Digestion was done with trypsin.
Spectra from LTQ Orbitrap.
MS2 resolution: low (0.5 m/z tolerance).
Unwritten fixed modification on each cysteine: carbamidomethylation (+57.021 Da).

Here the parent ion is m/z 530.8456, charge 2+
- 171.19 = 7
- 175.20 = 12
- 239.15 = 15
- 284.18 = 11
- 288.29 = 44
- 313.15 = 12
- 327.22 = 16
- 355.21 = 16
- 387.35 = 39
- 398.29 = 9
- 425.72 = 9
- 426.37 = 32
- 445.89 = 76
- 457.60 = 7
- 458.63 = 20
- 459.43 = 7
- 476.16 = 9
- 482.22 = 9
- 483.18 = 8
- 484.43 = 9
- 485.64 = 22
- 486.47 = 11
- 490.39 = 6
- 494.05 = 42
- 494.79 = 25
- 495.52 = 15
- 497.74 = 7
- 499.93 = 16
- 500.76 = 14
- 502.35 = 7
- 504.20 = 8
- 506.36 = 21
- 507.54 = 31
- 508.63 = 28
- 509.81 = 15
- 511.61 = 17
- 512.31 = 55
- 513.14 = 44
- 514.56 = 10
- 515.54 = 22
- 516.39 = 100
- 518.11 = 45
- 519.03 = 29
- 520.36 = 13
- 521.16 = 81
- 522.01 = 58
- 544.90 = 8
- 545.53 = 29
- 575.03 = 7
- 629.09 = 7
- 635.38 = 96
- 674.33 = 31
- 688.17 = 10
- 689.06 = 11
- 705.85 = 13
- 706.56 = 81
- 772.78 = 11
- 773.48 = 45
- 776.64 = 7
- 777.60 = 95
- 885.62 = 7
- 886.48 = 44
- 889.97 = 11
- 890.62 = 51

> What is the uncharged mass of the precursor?
Computed: 1059.677 Da. Method: (m/z − 1.00728) × 2.

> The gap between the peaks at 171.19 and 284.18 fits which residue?
The residue mass of leucine or isoleucine (L/I) is 113.08, which matches the gap of 112.99.

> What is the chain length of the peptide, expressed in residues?
10 residues long.

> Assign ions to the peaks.
635.38 y5, 777.60 y7, 706.56 y6, 445.89 y8++, 890.62 y8, 426.37 b5, 327.22 a4, 355.21 b4, 284.18 b3, 398.29 a5, 171.19 b2

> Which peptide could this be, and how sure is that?
VAIAALEVIR(+6) - firm

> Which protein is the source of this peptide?
Ornithine aminotransferase (CAR2, P07991), residues 312 to 321.

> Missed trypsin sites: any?
Zero missed sites.

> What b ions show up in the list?
b2, b3, b4 and b5.